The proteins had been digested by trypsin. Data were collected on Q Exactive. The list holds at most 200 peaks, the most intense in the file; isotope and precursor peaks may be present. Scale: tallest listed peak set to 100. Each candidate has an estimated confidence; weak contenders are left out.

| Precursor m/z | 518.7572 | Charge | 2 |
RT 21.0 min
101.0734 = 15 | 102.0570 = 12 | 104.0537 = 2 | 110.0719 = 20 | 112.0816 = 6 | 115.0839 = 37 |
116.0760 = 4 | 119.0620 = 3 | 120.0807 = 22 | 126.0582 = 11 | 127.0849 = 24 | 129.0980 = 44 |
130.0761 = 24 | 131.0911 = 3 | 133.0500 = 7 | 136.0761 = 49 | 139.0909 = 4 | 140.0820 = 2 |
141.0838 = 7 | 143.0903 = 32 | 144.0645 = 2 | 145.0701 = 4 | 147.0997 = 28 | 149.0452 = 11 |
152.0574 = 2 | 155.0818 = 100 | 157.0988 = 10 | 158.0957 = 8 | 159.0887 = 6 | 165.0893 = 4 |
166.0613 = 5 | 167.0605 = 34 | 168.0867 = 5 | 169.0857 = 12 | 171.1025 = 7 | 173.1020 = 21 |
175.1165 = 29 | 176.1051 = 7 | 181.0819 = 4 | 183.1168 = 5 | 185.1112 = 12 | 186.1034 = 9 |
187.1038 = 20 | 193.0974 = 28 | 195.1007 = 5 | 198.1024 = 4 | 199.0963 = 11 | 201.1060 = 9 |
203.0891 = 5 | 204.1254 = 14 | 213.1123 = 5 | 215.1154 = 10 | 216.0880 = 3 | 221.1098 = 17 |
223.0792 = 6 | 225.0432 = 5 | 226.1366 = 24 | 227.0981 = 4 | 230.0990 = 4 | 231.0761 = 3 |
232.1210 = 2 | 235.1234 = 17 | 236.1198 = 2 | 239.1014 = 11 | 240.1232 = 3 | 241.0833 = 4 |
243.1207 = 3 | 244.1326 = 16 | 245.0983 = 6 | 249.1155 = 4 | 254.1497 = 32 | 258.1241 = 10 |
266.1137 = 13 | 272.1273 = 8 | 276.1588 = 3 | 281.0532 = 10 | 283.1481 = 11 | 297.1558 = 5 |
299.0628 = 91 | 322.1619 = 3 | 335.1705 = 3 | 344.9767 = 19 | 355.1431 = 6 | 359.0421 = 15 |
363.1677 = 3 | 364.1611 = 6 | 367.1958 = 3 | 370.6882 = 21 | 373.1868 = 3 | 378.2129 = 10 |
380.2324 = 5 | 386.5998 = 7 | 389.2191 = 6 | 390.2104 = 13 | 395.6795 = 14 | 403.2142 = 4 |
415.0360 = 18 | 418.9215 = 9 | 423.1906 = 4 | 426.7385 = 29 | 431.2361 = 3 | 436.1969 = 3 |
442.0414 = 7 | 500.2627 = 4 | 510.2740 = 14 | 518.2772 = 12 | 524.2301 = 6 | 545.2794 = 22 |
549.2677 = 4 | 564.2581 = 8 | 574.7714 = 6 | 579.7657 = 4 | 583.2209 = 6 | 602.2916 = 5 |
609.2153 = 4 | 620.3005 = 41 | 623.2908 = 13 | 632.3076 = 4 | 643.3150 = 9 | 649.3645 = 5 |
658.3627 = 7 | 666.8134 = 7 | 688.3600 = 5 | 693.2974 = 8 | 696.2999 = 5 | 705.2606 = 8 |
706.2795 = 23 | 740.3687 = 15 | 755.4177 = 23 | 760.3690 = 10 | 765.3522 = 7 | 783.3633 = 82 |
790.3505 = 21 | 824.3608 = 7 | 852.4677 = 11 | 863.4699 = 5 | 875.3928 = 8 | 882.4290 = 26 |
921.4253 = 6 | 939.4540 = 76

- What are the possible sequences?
  1. PGVYTETNR | very high

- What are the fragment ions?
  155.0818  b2
783.3633  y6
939.4540  y8
136.0761  immonium Y
620.3005  y5
254.1497  b3
175.1165  y1
882.4290  y7
127.0849  a2
390.2104  y3
765.3522  y6-H2O
602.2916  y5-H2O
373.1868  y3-NH3

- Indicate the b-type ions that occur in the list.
  b2 and b3.

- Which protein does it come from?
  Sciellin (SCEL, O95171), residues 216 to 224.